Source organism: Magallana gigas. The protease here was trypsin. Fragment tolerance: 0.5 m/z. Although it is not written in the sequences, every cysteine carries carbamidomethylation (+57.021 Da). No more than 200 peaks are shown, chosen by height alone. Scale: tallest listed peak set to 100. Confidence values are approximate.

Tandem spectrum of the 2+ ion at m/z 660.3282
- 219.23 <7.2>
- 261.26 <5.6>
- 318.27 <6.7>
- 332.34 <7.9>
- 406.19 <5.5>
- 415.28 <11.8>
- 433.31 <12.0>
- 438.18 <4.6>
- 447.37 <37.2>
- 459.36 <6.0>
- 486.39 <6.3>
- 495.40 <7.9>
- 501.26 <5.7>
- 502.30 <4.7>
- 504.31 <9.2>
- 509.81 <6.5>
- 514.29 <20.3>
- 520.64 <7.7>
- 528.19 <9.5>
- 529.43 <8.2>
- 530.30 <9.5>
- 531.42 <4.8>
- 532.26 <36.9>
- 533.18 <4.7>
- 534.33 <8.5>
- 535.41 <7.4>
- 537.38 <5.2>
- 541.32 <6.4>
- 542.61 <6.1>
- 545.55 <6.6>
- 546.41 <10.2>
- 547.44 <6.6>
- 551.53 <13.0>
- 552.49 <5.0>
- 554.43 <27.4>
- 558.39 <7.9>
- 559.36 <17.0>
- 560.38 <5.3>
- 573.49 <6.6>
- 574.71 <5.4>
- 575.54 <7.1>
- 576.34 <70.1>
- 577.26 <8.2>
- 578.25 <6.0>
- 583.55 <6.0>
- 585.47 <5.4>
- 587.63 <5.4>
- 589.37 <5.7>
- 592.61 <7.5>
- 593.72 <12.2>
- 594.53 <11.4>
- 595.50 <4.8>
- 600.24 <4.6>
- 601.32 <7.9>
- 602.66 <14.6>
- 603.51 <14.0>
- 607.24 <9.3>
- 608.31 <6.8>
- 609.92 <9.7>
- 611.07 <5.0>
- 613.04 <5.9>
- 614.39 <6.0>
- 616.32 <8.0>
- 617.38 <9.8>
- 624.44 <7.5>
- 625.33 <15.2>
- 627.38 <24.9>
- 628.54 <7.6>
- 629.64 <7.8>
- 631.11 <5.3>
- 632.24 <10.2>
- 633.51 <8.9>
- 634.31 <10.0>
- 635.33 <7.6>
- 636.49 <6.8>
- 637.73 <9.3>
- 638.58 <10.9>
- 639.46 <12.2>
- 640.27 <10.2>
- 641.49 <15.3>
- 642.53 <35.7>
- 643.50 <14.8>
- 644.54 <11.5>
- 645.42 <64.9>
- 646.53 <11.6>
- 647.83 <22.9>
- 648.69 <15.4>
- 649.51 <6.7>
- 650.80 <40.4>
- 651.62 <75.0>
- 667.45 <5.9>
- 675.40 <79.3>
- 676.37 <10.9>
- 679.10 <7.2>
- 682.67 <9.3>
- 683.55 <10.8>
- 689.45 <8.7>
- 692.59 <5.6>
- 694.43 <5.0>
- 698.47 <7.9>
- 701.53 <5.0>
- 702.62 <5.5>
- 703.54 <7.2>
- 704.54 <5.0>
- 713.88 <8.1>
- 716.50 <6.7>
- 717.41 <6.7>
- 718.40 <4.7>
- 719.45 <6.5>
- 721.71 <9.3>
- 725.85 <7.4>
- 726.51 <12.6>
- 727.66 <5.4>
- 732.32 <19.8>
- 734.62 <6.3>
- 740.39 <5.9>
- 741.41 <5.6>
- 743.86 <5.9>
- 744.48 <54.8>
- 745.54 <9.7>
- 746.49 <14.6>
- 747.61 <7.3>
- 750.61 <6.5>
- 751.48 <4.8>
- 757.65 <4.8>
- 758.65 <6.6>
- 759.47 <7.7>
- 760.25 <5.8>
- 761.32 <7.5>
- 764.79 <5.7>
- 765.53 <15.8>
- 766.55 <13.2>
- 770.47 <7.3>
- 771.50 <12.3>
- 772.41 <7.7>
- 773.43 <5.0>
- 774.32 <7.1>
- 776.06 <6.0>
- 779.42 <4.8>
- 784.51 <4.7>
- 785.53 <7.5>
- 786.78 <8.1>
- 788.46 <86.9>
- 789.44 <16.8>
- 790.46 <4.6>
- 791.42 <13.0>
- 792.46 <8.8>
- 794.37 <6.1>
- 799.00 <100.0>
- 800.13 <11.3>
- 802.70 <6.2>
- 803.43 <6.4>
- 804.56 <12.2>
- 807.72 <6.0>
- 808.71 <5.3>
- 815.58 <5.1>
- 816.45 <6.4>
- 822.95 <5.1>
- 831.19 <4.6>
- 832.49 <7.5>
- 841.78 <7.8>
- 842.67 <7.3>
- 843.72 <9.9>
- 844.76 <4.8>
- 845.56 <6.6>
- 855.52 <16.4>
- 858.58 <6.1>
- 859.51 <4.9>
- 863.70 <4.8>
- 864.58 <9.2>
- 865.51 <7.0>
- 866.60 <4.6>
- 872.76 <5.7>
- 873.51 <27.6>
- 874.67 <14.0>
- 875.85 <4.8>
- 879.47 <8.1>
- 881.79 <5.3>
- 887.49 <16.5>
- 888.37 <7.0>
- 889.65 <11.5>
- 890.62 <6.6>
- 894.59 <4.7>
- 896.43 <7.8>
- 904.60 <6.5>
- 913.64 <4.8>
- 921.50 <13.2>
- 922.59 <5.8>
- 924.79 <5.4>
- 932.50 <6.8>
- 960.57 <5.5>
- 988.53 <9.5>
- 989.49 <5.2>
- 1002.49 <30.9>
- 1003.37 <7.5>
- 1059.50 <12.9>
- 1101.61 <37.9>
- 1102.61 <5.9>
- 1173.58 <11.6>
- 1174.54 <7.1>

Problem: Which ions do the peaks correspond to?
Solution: 261.26 -> y(2) | 332.34 -> y(3) | 447.37 -> y(4) | 576.34 -> y(5) | 675.40 -> y(6) | 788.46 -> y(7) | 887.49 -> y(8) | 1002.49 -> y(9) | 1101.61 -> y(10) | 551.53 -> y(10)(2+) | 219.23 -> b(2) | 318.27 -> b(3) | 433.31 -> b(4) | 532.26 -> b(5) | 645.42 -> b(6) | 744.48 -> b(7) | 873.51 -> b(8) | 988.53 -> b(9) | 1059.50 -> b(10) | 1173.58 -> b(11) | 770.47 -> y(7)-H2O | 771.50 -> y(7)-NH3 | 415.28 -> b(4)-H2O | 514.29 -> b(5)-H2O | 627.38 -> b(6)-H2O | 726.51 -> b(7)-H2O | 855.52 -> b(8)-H2O | 504.31 -> a(5) | 651.62 -> p-H2O(2+) | 533.18 -> b(5) M+1 | 577.26 -> y(5) M+1 | 628.54 -> b(6)-H2O M+1 | 646.53 -> b(6) M+1 | 676.37 -> y(6) M+1 | 727.66 -> b(7)-H2O M+1 | 745.54 -> b(7) M+1 | 772.41 -> y(7)-NH3 M+1 | 789.44 -> y(7) M+1 | 874.67 -> b(8) M+1 | 888.37 -> y(8) M+1 | 989.49 -> b(9) M+1 | 1003.37 -> y(9) M+1 | 1102.61 -> y(10) M+1 | 1174.54 -> b(11) M+1

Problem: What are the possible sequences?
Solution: {"SMVDVLVEDANK": "99%"}